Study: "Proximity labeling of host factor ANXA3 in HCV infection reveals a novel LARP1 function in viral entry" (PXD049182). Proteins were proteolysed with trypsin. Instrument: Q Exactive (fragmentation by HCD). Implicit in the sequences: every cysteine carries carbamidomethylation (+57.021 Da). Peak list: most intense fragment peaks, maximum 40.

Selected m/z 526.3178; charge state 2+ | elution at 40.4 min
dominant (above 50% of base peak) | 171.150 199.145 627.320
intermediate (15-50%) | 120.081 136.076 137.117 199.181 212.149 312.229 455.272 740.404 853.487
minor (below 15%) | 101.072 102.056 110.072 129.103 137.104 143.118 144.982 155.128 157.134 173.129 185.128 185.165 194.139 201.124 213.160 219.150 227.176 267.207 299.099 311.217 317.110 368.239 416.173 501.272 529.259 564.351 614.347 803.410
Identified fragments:
155.128,y1 +K(+8.01)
212.149,y2 +G
311.217,y3 +V
368.239,y4 +G
455.272,y5 +S
627.320,y7 +GD
740.404,y8 +I
853.487,y9 +L
199.145,b2 +VV
312.229,b3 +L
137.117,y1-H2O
194.139,y2-H2O
171.150,a2
185.165,int. VL-CO
199.181,int. LI-CO
213.160,int. VL
227.176,int. LI
317.110,int. GDSG
Best match: VVLIGDSGVGK(+8.01)
Confidence: 99%
Modified residues: a heavy SILAC label on K11 | Elemental formula: C40[13C]6H82N10[15N]2O15 | Mass error: +4.4 ppm | Matched intensity: 72% | Backbone bonds with an ion: 8 of 10 | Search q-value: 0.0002 | Measured neutral mass: 1050.621 Da | Stretches of unproven order: G5-D6